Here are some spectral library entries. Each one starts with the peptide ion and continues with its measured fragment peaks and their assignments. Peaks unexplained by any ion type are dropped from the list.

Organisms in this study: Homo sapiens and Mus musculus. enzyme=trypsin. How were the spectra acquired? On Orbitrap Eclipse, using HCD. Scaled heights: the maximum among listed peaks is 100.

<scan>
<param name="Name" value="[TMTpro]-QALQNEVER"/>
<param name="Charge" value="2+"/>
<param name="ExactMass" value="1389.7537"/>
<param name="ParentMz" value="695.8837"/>
<peaks>
  <ion x="158.09" intensity="13" ion="y1-NH3"/>
  <ion x="175.12" intensity="100" ion="y1"/>
  <ion x="226.08" intensity="11" ion="internal-NE-H2O"/>
  <ion x="244.09" intensity="15" ion="internal-NE"/>
  <ion x="287.13" intensity="16" ion="y2-NH3"/>
  <ion x="304.16" intensity="14" ion="y2"/>
  <ion x="305.21" intensity="13" ion="cleaved tag"/>
  <ion x="372.15" intensity="17" ion="internal-QNE"/>
  <ion x="403.23" intensity="45" ion="y3"/>
  <ion x="405.28" intensity="17" ion="a1"/>
  <ion x="433.27" intensity="50" ion="b1"/>
  <ion x="504.31" intensity="63" ion="b2"/>
  <ion x="532.27" intensity="16" ion="y4"/>
  <ion x="589.40" intensity="10" ion="a3"/>
  <ion x="617.39" intensity="61" ion="b3"/>
  <ion x="629.29" intensity="22" ion="y5-NH3"/>
  <ion x="646.32" intensity="19" ion="y5"/>
  <ion x="745.45" intensity="37" ion="b4"/>
  <ion x="774.37" intensity="17" ion="y6"/>
  <ion x="859.49" intensity="20" ion="b5"/>
  <ion x="887.46" intensity="26" ion="y7"/>
  <ion x="958.49" intensity="59" ion="y8"/>
  <ion x="988.54" intensity="34" ion="b6"/>
</peaks>
</scan>
Conf.: almost certain

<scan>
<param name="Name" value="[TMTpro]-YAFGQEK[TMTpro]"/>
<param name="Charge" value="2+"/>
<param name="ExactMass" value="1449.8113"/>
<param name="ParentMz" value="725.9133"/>
<peaks>
  <ion x="136.08" intensity="6" ion="immonium Y"/>
  <ion x="305.21" intensity="53" ion="cleaved tag"/>
  <ion x="440.28" intensity="49" ion="a1"/>
  <ion x="451.32" intensity="51" ion="y1"/>
  <ion x="468.28" intensity="100" ion="b1"/>
  <ion x="511.32" intensity="11" ion="a2"/>
  <ion x="539.32" intensity="73" ion="b2"/>
  <ion x="580.36" intensity="28" ion="y2"/>
  <ion x="658.39" intensity="19" ion="a3"/>
  <ion x="686.38" intensity="34" ion="b3"/>
  <ion x="691.39" intensity="7" ion="y3-NH3"/>
  <ion x="708.42" intensity="10" ion="y3"/>
  <ion x="743.41" intensity="20" ion="b4"/>
  <ion x="765.44" intensity="39" ion="y4"/>
  <ion x="843.47" intensity="14" ion="a5"/>
  <ion x="871.46" intensity="26" ion="b5"/>
  <ion x="912.51" intensity="29" ion="y5"/>
  <ion x="972.51" intensity="6" ion="a6"/>
  <ion x="983.55" intensity="27" ion="y6"/>
  <ion x="1000.51" intensity="19" ion="b6"/>
</peaks>
</scan>
Conf.: almost certain

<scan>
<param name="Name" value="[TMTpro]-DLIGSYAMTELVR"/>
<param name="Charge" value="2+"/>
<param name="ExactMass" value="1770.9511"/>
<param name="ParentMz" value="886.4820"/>
<peaks>
  <ion x="136.08" intensity="35" ion="immonium Y"/>
  <ion x="158.09" intensity="13" ion="y1-NH3"/>
  <ion x="175.12" intensity="71" ion="y1"/>
  <ion x="257.16" intensity="11" ion="y2-NH3"/>
  <ion x="274.19" intensity="12" ion="y2"/>
  <ion x="305.21" intensity="17" ion="cleaved tag"/>
  <ion x="387.27" intensity="32" ion="y3"/>
  <ion x="420.24" intensity="74" ion="b1"/>
  <ion x="505.33" intensity="11" ion="a2"/>
  <ion x="516.31" intensity="12" ion="y4"/>
  <ion x="533.33" intensity="42" ion="b2"/>
  <ion x="646.41" intensity="20" ion="b3"/>
  <ion x="703.43" intensity="14" ion="b4"/>
  <ion x="772.45" intensity="23" ion="b5-H2O"/>
  <ion x="790.46" intensity="24" ion="b5"/>
  <ion x="819.44" intensity="15" ion="y7"/>
  <ion x="953.53" intensity="11" ion="b6"/>
  <ion x="982.50" intensity="11" ion="y8"/>
  <ion x="1024.56" intensity="18" ion="b7"/>
  <ion x="1126.55" intensity="43" ion="y10"/>
  <ion x="1239.64" intensity="24" ion="y11"/>
  <ion x="1352.72" intensity="100" ion="y12"/>
</peaks>
</scan>
Conf.: almost certain